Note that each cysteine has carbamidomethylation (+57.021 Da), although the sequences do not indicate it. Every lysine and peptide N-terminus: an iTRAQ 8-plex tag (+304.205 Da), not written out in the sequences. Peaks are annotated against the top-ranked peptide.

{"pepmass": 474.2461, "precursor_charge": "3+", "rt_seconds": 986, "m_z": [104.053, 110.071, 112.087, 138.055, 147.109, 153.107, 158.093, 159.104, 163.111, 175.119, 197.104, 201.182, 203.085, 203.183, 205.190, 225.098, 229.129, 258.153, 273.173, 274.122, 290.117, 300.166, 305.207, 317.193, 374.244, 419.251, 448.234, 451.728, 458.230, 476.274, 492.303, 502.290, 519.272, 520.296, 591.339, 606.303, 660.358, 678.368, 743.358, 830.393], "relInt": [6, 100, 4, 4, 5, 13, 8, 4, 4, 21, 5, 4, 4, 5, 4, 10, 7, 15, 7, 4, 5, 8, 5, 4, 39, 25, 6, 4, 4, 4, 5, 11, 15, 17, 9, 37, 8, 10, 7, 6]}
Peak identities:
- Imm-M, 104.053
- Imm-H, 110.071
- Imm-R-NH3, 112.087
- y1-NH3, 158.093
- y1, 175.119
- internal SH-CO, 197.104
- internal AM, 203.085
- internal SH, 225.098
- y2-NH3, 229.129
- internal AMA, 274.122
- internal SAM, 290.117
- y3-NH3, 300.166
- y3, 317.193
- b1, 419.251
- y4, 448.234
- b6++, 451.728
- a2, 492.303
- b2-H2O, 502.290
- y5, 519.272
- b2, 520.296
- b3, 591.339
- y6, 606.303
- b4-H2O, 660.358
- b4, 678.368
- y7, 743.358
- y8, 830.393
Likeliest peptide: NTASHSAMAAR - 99%
PTMs: only the fixed ones | Precursor mass error: -2.2 ppm | Intensity explained: 75% | Protein: Solute carrier family 12 member 7 (SLC12A7, A0A452F7I3) | Protein positions: 980-990 | Species: Capra hircus | Residues whose order the peaks leave open: none

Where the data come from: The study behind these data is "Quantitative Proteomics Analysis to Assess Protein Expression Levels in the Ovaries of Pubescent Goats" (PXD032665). Species sampled: Capra hircus. Sample conditions: strain: Anhui white goat; material: ovary; itraq mix: prepubertal and pubertal ovaries. The proteins underwent trypsin digestion. Measurements were performed with Q Exactive HF as the instrument.